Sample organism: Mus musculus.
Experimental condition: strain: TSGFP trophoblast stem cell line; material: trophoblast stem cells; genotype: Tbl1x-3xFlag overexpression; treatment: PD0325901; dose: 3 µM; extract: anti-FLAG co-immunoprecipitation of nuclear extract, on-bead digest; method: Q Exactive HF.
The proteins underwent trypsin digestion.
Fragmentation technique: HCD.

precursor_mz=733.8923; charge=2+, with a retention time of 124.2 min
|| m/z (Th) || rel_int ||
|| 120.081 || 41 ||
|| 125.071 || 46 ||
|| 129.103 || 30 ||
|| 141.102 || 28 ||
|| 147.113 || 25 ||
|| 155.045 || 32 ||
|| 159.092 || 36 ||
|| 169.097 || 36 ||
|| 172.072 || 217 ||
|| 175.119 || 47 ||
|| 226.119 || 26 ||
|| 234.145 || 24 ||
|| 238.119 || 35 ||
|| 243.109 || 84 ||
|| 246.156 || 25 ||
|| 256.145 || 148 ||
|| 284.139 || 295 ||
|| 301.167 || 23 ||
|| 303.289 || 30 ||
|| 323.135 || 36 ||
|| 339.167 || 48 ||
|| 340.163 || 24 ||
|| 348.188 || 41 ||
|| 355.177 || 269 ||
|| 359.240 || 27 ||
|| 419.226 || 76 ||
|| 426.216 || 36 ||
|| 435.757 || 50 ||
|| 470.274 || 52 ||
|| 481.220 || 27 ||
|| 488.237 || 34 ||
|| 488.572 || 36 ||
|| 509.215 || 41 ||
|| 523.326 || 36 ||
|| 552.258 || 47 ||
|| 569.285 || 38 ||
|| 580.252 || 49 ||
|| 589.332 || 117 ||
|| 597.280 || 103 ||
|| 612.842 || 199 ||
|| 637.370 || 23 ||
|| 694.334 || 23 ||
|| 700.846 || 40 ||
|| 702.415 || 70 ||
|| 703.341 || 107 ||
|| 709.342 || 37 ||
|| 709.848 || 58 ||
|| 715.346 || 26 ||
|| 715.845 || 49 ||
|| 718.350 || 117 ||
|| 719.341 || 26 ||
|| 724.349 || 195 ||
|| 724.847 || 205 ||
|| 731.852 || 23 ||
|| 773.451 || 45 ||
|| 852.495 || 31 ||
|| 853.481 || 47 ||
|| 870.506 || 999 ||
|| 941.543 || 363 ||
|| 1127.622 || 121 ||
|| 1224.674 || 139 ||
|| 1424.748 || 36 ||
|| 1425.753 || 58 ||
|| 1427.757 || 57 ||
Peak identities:
mz,ion
147.11,y(1)
234.15,y(2)
348.19,y(3)
419.23,y(4)
589.33,y(6)
702.42,y(7)
773.45,y(8)
870.51,y(9)
435.76,y(9)++
941.54,y(10)
1127.62,y(11)
1224.67,y(12)
612.84,y(12)++
172.07,b(2)
243.11,b(3)
340.16,b(4)
597.28,b(6)
694.33,b(7)
129.10,y(1)-H2O
852.50,y(9)-H2O
853.48,y(9)-NH3
155.05,b(2)-NH3
323.14,b(4)-NH3
509.22,b(5)-NH3
580.25,b(6)-NH3
569.29,a(6)
141.10,internal-AP-CO
169.10,internal-AP
256.15,internal-PW-CO
284.14,internal-PW
355.18,internal-APW
426.22,internal-APWA
523.33,internal-PALGLA
159.09,W immonium
Rank 1: GNAPWAPALGLANSK [secure, 99%]
Mods: none | Matched intensity: 71% | Bond coverage: 12 of 14 | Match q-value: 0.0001 | From protein: Inactive tyrosine-protein kinase PRAG1 (Prag1, Q571I4) | Species: Mus musculus | Observed mass: 1465.770 Da | Order taken from the database: G1-N2, G10-L11